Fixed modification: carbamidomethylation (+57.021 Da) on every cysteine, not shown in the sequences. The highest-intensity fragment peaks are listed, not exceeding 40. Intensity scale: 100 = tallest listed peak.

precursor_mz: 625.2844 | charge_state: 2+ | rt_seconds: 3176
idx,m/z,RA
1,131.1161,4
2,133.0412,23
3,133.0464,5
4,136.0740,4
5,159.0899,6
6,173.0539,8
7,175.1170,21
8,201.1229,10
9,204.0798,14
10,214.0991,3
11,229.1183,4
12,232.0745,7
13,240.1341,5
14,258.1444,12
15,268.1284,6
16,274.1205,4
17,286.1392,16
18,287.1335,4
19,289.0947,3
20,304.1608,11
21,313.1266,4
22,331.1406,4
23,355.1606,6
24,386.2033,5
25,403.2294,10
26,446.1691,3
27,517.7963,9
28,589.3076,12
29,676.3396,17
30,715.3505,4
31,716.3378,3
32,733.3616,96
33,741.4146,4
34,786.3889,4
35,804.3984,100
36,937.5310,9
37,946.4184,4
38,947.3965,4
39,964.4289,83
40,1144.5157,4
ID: DGLCAGSWVER
Assignment confidence: 99%
Calculated mass: 1248.5557 Da | Bond coverage: 9 of 10 | Order taken from the database: D1-G2
Peak assignments:
| m/z | ion |
|---|---|
| 133.0412 | imm. C(cam) |
| 159.0899 | imm. W |
| 173.0539 | b2 |
| 175.1170 | y1 |
| 201.1229 | int. VE-CO |
| 204.0798 | int. CA-CO |
| 229.1183 | int. VE |
| 232.0745 | int. CA |
| 258.1444 | a3 |
| 268.1284 | b3-H2O |
| 274.1205 | int. LC |
| 286.1392 | b3 |
| 287.1335 | y2-NH3 |
| 289.0947 | int. CAG |
| 304.1608 | y2 |
| 331.1406 | int. GLC |
| 386.2033 | y3-NH3 |
| 403.2294 | y3 |
| 446.1691 | b4 |
| 589.3076 | y4 |
| 676.3396 | y5 |
| 715.3505 | y6-H2O |
| 716.3378 | y6-NH3 |
| 733.3616 | y6 |
| 786.3889 | y7-H2O |
| 804.3984 | y7 |
| 947.3965 | y8-NH3 |
| 964.4289 | y8 |

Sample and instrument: Source organism: Homo sapiens. Sample details: clinical group: histologically normal; time: adult; material: B cells; extract: basic reversed-phase peptide fractionation; method: basic reversed-phase fractionation, LTQ Orbitrap Elite; fraction: 03. Protein cleavage by trypsin. Fragmentation: HCD.